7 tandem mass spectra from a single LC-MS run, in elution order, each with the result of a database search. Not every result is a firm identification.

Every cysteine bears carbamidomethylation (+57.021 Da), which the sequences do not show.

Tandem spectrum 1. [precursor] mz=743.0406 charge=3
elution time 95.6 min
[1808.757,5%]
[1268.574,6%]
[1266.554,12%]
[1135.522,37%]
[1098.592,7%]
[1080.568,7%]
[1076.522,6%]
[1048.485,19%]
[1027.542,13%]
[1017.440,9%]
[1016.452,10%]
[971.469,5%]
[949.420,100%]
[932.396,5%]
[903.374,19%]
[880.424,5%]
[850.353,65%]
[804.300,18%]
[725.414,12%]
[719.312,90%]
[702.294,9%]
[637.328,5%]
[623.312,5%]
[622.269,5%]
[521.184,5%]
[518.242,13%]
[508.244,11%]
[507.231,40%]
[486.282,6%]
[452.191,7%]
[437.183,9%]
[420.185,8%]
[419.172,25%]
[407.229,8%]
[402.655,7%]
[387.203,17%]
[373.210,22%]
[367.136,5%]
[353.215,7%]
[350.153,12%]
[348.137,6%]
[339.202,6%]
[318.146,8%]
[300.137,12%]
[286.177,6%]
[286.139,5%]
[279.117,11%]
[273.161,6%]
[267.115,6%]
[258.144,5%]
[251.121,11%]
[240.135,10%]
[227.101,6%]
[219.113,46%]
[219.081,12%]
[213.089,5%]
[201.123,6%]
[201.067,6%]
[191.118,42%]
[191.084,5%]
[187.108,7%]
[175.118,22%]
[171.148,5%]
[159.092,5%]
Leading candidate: MM[Oxidation]GANPDAVLIAGSGTPAALPEK, 60% or M[Oxidation]MGANPDAVLIAGSGTPAALPEK, 30%
The peaks do not settle the modification site.
Measured neutral mass: 2226.100 Da
Fragment ions for the first candidate:
[1808.757,5%] n/a
[1268.574,6%] n/a
[1266.554,12%] n/a
[1135.522,37%] n/a
[1098.592,7%] y12
[1080.568,7%] y12-H2O
[1076.522,6%] n/a
[1048.485,19%] n/a
[1027.542,13%] y11
[1017.440,9%] n/a
[1016.452,10%] b10
[971.469,5%] n/a
[949.420,100%] n/a
[932.396,5%] n/a
[903.374,19%] b9
[880.424,5%] n/a
[850.353,65%] n/a
[804.300,18%] b8
[725.414,12%] y7
[719.312,90%] n/a
[702.294,9%] n/a
[637.328,5%] n/a
[623.312,5%] n/a
[622.269,5%] n/a
[521.184,5%] b5
[518.242,13%] n/a
[508.244,11%] n/a
[507.231,40%] n/a
[486.282,6%] n/a
[452.191,7%] n/a
[437.183,9%] n/a
[420.185,8%] n/a
[419.172,25%] n/a
[407.229,8%] n/a
[402.655,7%] n/a
[387.203,17%] n/a
[373.210,22%] y3
[367.136,5%] n/a
[353.215,7%] n/a
[350.153,12%] n/a
[348.137,6%] n/a
[339.202,6%] n/a
[318.146,8%] n/a
[300.137,12%] n/a
[286.177,6%] n/a
[286.139,5%] n/a
[279.117,11%] n/a
[273.161,6%] n/a
[267.115,6%] n/a
[258.144,5%] y2-H2O
[251.121,11%] n/a
[240.135,10%] n/a
[227.101,6%] n/a
[219.113,46%] n/a
[219.081,12%] n/a
[213.089,5%] n/a
[201.123,6%] n/a
[201.067,6%] n/a
[191.118,42%] n/a
[191.084,5%] n/a
[187.108,7%] y3^2
[175.118,22%] n/a
[171.148,5%] n/a
[159.092,5%] n/a
Another precursor seems to contribute: AFMSVVMPDNMSR (2+, m/z 742.84): y1 175.118, b2 219.113, b3 350.153, b4 437.183, y4 507.231, y6 719.312, y7 850.353, y8 949.420, y9 1048.485, y10 1135.522

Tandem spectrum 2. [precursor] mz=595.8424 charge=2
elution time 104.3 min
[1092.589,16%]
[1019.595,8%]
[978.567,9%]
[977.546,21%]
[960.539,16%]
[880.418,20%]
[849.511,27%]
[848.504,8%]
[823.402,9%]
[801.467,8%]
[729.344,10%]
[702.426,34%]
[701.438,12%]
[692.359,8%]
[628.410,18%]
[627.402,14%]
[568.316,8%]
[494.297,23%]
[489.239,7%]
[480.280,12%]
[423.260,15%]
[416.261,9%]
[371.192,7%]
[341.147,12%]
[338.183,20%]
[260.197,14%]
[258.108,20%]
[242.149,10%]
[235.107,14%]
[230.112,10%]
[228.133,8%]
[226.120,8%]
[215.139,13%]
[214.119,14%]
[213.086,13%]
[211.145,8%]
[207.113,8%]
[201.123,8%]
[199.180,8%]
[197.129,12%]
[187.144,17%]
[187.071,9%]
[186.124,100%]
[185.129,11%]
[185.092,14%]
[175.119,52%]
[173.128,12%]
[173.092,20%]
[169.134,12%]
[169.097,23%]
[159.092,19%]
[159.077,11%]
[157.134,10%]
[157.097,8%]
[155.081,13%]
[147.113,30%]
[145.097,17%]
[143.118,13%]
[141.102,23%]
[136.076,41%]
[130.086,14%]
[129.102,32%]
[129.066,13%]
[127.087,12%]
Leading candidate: NVQELIAYIK, 99%
Explained intensity: 33%; Backbone bonds with an ion: 6 of 9; Measured neutral mass: 1189.670 Da; Order not fixed by the main ion series: N1-V2, E4-I6
Fragment ions:
[1092.589,16%] n/a
[1019.595,8%] n/a
[978.567,9%] n/a
[977.546,21%] n/a
[960.539,16%] y8-NH3
[880.418,20%] n/a
[849.511,27%] y7
[848.504,8%] n/a
[823.402,9%] n/a
[801.467,8%] n/a
[729.344,10%] n/a
[702.426,34%] n/a
[701.438,12%] n/a
[692.359,8%] n/a
[628.410,18%] n/a
[627.402,14%] n/a
[568.316,8%] n/a
[494.297,23%] y4
[489.239,7%] n/a
[480.280,12%] y8-H2O^2
[423.260,15%] y3
[416.261,9%] n/a
[371.192,7%] QEL internal
[341.147,12%] n/a
[338.183,20%] n/a
[260.197,14%] y2
[258.108,20%] n/a
[242.149,10%] n/a
[235.107,14%] n/a
[230.112,10%] n/a
[228.133,8%] n/a
[226.120,8%] n/a
[215.139,13%] n/a
[214.119,14%] b2
[213.086,13%] n/a
[211.145,8%] n/a
[207.113,8%] n/a
[201.123,8%] n/a
[199.180,8%] n/a
[197.129,12%] n/a
[187.144,17%] n/a
[187.071,9%] n/a
[186.124,100%] a2
[185.129,11%] n/a
[185.092,14%] n/a
[175.119,52%] n/a
[173.128,12%] n/a
[173.092,20%] n/a
[169.134,12%] n/a
[169.097,23%] n/a
[159.092,19%] n/a
[159.077,11%] n/a
[157.134,10%] n/a
[157.097,8%] n/a
[155.081,13%] n/a
[147.113,30%] y1
[145.097,17%] n/a
[143.118,13%] n/a
[141.102,23%] n/a
[136.076,41%] imm. Y
[130.086,14%] y1-NH3
[129.102,32%] y1-H2O
[129.066,13%] n/a
[127.087,12%] n/a

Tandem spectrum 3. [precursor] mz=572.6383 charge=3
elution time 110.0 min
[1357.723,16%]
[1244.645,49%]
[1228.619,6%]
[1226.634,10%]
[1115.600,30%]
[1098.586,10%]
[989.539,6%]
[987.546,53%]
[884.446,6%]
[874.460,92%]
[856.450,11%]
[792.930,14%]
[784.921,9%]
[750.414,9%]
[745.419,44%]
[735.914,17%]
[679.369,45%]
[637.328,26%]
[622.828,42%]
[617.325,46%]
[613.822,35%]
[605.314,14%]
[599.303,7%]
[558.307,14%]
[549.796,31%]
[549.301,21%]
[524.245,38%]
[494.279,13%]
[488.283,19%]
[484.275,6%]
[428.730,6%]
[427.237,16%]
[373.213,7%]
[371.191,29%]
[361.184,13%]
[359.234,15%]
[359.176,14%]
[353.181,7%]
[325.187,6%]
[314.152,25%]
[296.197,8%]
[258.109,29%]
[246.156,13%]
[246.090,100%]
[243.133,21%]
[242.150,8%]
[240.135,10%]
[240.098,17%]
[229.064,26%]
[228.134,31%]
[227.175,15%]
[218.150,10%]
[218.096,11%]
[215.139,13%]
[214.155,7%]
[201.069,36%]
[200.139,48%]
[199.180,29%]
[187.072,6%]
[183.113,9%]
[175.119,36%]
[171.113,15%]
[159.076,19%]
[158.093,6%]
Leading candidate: MNIIEQIEKEEIAR, 99%
Explained intensity: 79%; Backbone bonds with an ion: 13 of 13; Measured neutral mass: 1714.893 Da; Order not fixed by the main ion series: none
Fragment ions:
[1357.723,16%] y11
[1244.645,49%] y10
[1228.619,6%] b10
[1226.634,10%] y10-H2O
[1115.600,30%] y9
[1098.586,10%] y9-NH3
[989.539,6%] n/a
[987.546,53%] y8
[884.446,6%] n/a
[874.460,92%] y7
[856.450,11%] y7-H2O
[792.930,14%] y13^2
[784.921,9%] n/a
[750.414,9%] n/a
[745.419,44%] y6
[735.914,17%] y12^2
[679.369,45%] y11^2
[637.328,26%] n/a
[622.828,42%] y10^2
[617.325,46%] y5
[613.822,35%] y10-H2O^2
[605.314,14%] n/a
[599.303,7%] n/a
[558.307,14%] y9^2
[549.796,31%] y9-NH3^2
[549.301,21%] y9-H2O^2
[524.245,38%] n/a
[494.279,13%] y8^2
[488.283,19%] y4
[484.275,6%] IIEQ internal
[428.730,6%] y7-H2O^2
[427.237,16%] n/a
[373.213,7%] y6^2
[371.191,29%] IEQ internal
[361.184,13%] n/a
[359.234,15%] y3
[359.176,14%] b3
[353.181,7%] IEQ-H2O internal
[325.187,6%] n/a
[314.152,25%] n/a
[296.197,8%] n/a
[258.109,29%] EQ internal
[246.156,13%] y2
[246.090,100%] b2
[243.133,21%] IE internal
[242.150,8%] n/a
[240.135,10%] n/a
[240.098,17%] EQ-H2O internal
[229.064,26%] b2-NH3
[228.134,31%] NI internal
[227.175,15%] II internal
[218.150,10%] n/a
[218.096,11%] a2
[215.139,13%] IE-CO internal
[214.155,7%] n/a
[201.069,36%] n/a
[200.139,48%] NI-CO internal
[199.180,29%] II-CO internal
[187.072,6%] n/a
[183.113,9%] n/a
[175.119,36%] y1
[171.113,15%] n/a
[159.076,19%] n/a
[158.093,6%] y1-NH3
Another precursor seems to contribute: AVAFM[Oxidation]MDDALLYGER (3+, m/z 573.27): b2 171.113, b3 242.150, y3 361.184, y4 524.245, y5 637.328, y6 750.414

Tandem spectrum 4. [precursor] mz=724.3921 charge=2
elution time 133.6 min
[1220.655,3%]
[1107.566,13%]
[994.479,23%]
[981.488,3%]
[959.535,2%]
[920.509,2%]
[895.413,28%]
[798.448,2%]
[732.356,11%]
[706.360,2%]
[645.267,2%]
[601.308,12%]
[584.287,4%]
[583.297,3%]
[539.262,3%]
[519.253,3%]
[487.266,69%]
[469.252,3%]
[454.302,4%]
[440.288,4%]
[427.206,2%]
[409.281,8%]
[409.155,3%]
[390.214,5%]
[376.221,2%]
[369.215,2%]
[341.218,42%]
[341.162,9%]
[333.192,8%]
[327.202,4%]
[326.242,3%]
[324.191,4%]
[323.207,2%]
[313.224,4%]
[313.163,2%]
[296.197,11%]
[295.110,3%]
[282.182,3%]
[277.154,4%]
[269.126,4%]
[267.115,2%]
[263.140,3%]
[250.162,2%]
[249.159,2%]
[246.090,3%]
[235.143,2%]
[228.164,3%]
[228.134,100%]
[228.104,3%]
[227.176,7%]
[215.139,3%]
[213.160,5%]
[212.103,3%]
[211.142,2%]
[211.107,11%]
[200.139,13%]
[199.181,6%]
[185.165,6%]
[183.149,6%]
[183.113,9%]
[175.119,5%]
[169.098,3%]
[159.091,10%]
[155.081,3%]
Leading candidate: LNLLVYMNPGWK, 99%
Explained intensity: 82%; Backbone bonds with an ion: 9 of 11; Measured neutral mass: 1446.770 Da; Order not fixed by the main ion series: L1-N2, W11-K12
Fragment ions:
[1220.655,3%] y10
[1107.566,13%] y9
[994.479,23%] y8
[981.488,3%] n/a
[959.535,2%] n/a
[920.509,2%] n/a
[895.413,28%] y7
[798.448,2%] n/a
[732.356,11%] y6
[706.360,2%] n/a
[645.267,2%] n/a
[601.308,12%] y5
[584.287,4%] y5-NH3
[583.297,3%] n/a
[539.262,3%] n/a
[519.253,3%] n/a
[487.266,69%] y4
[469.252,3%] y4-H2O
[454.302,4%] b4
[440.288,4%] NLLV internal
[427.206,2%] n/a
[409.281,8%] n/a
[409.155,3%] YMN internal
[390.214,5%] y3
[376.221,2%] LVY internal
[369.215,2%] n/a
[341.218,42%] b3
[341.162,9%] PGW internal
[333.192,8%] y2
[327.202,4%] n/a
[326.242,3%] LLV internal
[324.191,4%] b3-NH3
[323.207,2%] b3-H2O
[313.224,4%] a3
[313.163,2%] n/a
[296.197,11%] n/a
[295.110,3%] YM internal
[282.182,3%] n/a
[277.154,4%] n/a
[269.126,4%] NPG internal
[267.115,2%] YM-CO internal
[263.140,3%] VY internal
[250.162,2%] n/a
[249.159,2%] n/a
[246.090,3%] MN internal
[235.143,2%] VY-CO internal
[228.164,3%] n/a
[228.134,100%] b2
[228.104,3%] n/a
[227.176,7%] LL internal
[215.139,3%] n/a
[213.160,5%] LV internal
[212.103,3%] NP internal
[211.142,2%] n/a
[211.107,11%] b2-NH3
[200.139,13%] a2
[199.181,6%] LL-CO internal
[185.165,6%] LV-CO internal
[183.149,6%] n/a
[183.113,9%] n/a
[175.119,5%] n/a
[169.098,3%] n/a
[159.091,10%] imm. W
[155.081,3%] PG internal

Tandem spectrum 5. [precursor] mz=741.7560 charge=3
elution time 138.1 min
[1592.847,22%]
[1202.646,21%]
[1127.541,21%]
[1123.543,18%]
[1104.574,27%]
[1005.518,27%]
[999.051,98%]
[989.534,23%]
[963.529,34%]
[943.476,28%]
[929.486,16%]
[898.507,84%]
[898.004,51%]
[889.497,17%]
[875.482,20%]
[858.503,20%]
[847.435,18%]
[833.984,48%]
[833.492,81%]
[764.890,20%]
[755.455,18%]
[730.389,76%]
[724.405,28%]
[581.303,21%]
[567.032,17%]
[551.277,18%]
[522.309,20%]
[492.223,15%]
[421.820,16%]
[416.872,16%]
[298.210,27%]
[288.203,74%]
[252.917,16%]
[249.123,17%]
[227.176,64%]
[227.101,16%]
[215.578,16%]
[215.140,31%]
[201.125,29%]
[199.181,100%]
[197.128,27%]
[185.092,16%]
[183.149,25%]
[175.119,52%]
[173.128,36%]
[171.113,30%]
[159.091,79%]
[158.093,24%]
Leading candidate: LLAMEGVELEIRPAALSAIAR, 90%
Explained intensity: 40%; Backbone bonds with an ion: 6 of 20; Measured neutral mass: 2222.246 Da; Order not fixed by the main ion series: G6-V7, E8-A20
Fragment ions:
[1592.847,22%] n/a
[1202.646,21%] n/a
[1127.541,21%] n/a
[1123.543,18%] n/a
[1104.574,27%] n/a
[1005.518,27%] n/a
[999.051,98%] y19^2
[989.534,23%] n/a
[963.529,34%] y18^2
[943.476,28%] n/a
[929.486,16%] n/a
[898.507,84%] y17^2+i
[898.004,51%] y17^2
[889.497,17%] y17-NH3^2
[875.482,20%] n/a
[858.503,20%] n/a
[847.435,18%] n/a
[833.984,48%] n/a
[833.492,81%] y16^2
[764.890,20%] n/a
[755.455,18%] y14^2
[730.389,76%] n/a
[724.405,28%] n/a
[581.303,21%] n/a
[567.032,17%] n/a
[551.277,18%] n/a
[522.309,20%] n/a
[492.223,15%] n/a
[421.820,16%] n/a
[416.872,16%] n/a
[298.210,27%] b3
[288.203,74%] n/a
[252.917,16%] n/a
[249.123,17%] n/a
[227.176,64%] b2
[227.101,16%] n/a
[215.578,16%] n/a
[215.140,31%] n/a
[201.125,29%] n/a
[199.181,100%] a2
[197.128,27%] n/a
[185.092,16%] n/a
[183.149,25%] n/a
[175.119,52%] y1
[173.128,36%] n/a
[171.113,30%] n/a
[159.091,79%] n/a
[158.093,24%] y1-NH3

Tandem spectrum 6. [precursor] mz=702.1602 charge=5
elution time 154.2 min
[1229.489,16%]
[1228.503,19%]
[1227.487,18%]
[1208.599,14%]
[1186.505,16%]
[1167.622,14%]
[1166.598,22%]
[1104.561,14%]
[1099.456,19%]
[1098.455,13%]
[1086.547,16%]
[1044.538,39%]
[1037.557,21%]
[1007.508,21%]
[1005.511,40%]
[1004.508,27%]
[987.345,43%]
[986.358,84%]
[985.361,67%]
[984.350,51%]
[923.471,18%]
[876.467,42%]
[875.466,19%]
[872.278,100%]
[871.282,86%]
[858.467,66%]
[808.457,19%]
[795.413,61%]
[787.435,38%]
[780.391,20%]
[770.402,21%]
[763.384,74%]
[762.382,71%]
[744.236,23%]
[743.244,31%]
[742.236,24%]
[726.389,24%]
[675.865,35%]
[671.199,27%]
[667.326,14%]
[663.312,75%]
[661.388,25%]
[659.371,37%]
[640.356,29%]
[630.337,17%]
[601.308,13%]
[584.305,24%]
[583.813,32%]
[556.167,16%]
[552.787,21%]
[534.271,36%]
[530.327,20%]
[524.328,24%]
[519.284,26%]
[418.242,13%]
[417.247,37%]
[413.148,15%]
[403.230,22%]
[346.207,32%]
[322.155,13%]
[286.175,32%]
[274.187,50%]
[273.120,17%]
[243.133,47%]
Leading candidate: TAILNNLEYDHADIFPDLTAIETQFHHLVR, 90%
Explained intensity: 13%; Backbone bonds with an ion: 9 of 29; Measured neutral mass: 3505.765 Da; Order not fixed by the main ion series: T1-I3, L4-L18, A20-I21, T23-Q24, H27-L28, V29-R30
Fragment ions:
[1229.489,16%] n/a
[1228.503,19%] n/a
[1227.487,18%] n/a
[1208.599,14%] n/a
[1186.505,16%] n/a
[1167.622,14%] n/a
[1166.598,22%] y9
[1104.561,14%] n/a
[1099.456,19%] n/a
[1098.455,13%] n/a
[1086.547,16%] n/a
[1044.538,39%] n/a
[1037.557,21%] y8
[1007.508,21%] n/a
[1005.511,40%] n/a
[1004.508,27%] n/a
[987.345,43%] n/a
[986.358,84%] n/a
[985.361,67%] n/a
[984.350,51%] n/a
[923.471,18%] n/a
[876.467,42%] n/a
[875.466,19%] n/a
[872.278,100%] n/a
[871.282,86%] n/a
[858.467,66%] n/a
[808.457,19%] y6
[795.413,61%] n/a
[787.435,38%] n/a
[780.391,20%] n/a
[770.402,21%] n/a
[763.384,74%] n/a
[762.382,71%] n/a
[744.236,23%] n/a
[743.244,31%] n/a
[742.236,24%] n/a
[726.389,24%] y12^2
[675.865,35%] y11^2
[671.199,27%] n/a
[667.326,14%] n/a
[663.312,75%] n/a
[661.388,25%] y5
[659.371,37%] n/a
[640.356,29%] n/a
[630.337,17%] n/a
[601.308,13%] n/a
[584.305,24%] n/a
[583.813,32%] n/a
[556.167,16%] n/a
[552.787,21%] n/a
[534.271,36%] n/a
[530.327,20%] n/a
[524.328,24%] y4
[519.284,26%] y8^2
[418.242,13%] n/a
[417.247,37%] n/a
[413.148,15%] n/a
[403.230,22%] n/a
[346.207,32%] n/a
[322.155,13%] n/a
[286.175,32%] b3
[274.187,50%] y2
[273.120,17%] n/a
[243.133,47%] n/a

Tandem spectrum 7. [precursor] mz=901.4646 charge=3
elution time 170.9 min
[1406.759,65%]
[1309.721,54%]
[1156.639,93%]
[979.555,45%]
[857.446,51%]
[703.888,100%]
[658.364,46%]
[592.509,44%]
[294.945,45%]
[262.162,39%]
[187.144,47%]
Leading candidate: M[Oxidation]LTLSDFDFPLPPELIAQSALPDR, 60%
Measured neutral mass: 2701.372 Da
Fragment ions:
[1406.759,65%] y13
[1309.721,54%] y12
[1156.639,93%] n/a
[979.555,45%] n/a
[857.446,51%] y8
[703.888,100%] y13^2
[658.364,46%] y6
[592.509,44%] n/a
[294.945,45%] n/a
[262.162,39%] n/a
[187.144,47%] n/a

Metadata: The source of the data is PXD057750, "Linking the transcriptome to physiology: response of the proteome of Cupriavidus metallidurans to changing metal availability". Sample from Cupriavidus metallidurans CH34. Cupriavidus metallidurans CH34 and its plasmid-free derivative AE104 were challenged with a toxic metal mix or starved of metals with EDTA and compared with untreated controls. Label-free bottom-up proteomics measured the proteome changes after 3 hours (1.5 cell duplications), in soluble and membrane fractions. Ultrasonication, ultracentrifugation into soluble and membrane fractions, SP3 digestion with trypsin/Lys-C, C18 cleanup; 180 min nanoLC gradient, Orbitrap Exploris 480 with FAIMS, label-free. The sample: medium: Tris-buffered mineral salt medium with sodium gluconate. Protease for the digest: trypsin. For these measurements the instrument was Orbitrap Exploris 480 and fragmentation was done by HCD.